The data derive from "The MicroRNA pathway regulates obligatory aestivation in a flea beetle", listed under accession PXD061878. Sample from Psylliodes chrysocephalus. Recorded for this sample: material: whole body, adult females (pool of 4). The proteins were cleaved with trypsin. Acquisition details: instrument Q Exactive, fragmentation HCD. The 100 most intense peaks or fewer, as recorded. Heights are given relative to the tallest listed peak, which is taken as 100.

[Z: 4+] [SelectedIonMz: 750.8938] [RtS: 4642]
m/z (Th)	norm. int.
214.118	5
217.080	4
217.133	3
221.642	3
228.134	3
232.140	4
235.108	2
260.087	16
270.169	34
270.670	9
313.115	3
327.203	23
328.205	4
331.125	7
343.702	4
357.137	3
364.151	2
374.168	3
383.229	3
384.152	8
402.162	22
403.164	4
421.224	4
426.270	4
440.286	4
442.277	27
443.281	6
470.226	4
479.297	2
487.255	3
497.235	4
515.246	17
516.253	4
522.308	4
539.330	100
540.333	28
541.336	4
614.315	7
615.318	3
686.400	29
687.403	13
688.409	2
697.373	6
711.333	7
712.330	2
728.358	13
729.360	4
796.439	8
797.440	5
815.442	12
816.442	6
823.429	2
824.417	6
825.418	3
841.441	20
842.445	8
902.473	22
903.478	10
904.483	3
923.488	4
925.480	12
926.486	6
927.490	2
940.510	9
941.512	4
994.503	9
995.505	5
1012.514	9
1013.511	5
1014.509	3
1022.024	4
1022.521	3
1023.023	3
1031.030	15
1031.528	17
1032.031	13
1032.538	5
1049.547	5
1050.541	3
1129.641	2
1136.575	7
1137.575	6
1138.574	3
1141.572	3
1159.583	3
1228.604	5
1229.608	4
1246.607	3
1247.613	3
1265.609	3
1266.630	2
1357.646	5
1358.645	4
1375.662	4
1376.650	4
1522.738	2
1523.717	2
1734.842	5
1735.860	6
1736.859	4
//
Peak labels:
mz,ion
232.140,y2 +GR
442.277,y4 +PL
221.642,y4++
539.330,y5 +P
270.169,y5++
686.400,y6 +F
343.702,y6++
815.442,y7 +E
902.473,y8 +S
1049.547,y9 +F
1136.575,y10 +S
1265.609,y11 +E
1734.842,y15
1031.030,y18++ +PTK
260.087,b3 +SGD
331.125,b4 +A
402.162,b5 +A
515.246,b6 +I
614.315,b7 +V
728.358,b8 +N
841.441,b9 +L
940.510,b10 +V
522.308,y5-NH3
1022.024,y18-H2O++
313.115,b4-H2O
384.152,b5-H2O
497.235,b6-H2O
711.333,b8-NH3
823.429,b9-H2O
824.417,b9-NH3
923.488,b10-NH3
374.168,a5
487.255,a6
214.118,VN internal
217.080,ES internal
228.134,NL internal
235.108,SF internal
327.203,IVN internal
364.151,ESF internal
426.270,VNLV internal
440.286,IVNL internal
697.373,PTKPLC[+57.0215] internal
270.670,y5++ isotope
328.205,IVN internal isotope
403.164,b5 isotope
443.281,y4 isotope
516.253,b6 isotope
540.333,y5 isotope
541.336,y5 2nd isotope
615.318,b7 isotope
687.403,y6 isotope
688.409,y6 2nd isotope
712.330,b8-NH3 isotope
729.360,b8 isotope
816.442,y7 isotope
825.418,b9-NH3 isotope
842.445,b9 isotope
903.478,y8 isotope
904.483,y8 2nd isotope
941.512,b10 isotope
1022.521,y18-H2O++ isotope
1023.023,y18-H2O++ 2nd isotope
1031.528,y18++ isotope
1032.031,y18++ 2nd isotope
1032.538,y18++ 3rd isotope
1050.541,y9 isotope
1137.575,y10 isotope
1138.574,y10 2nd isotope
1735.860,y15 isotope
1736.859,y15 2nd isotope
Leading candidate: SGDAAIVNLVPTKPLC[+57.0215]VESFSEFPPLGR - 99%
Monoisotopic mass: 2999.5426 Da
Mass error: +1.1 ppm
Backbone bonds with an ion: 18 of 27
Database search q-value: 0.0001
Source protein: Elongation factor 1-alpha (PSYICH_LOCUS4170, A0A9P0CKU5)
Location: 396-423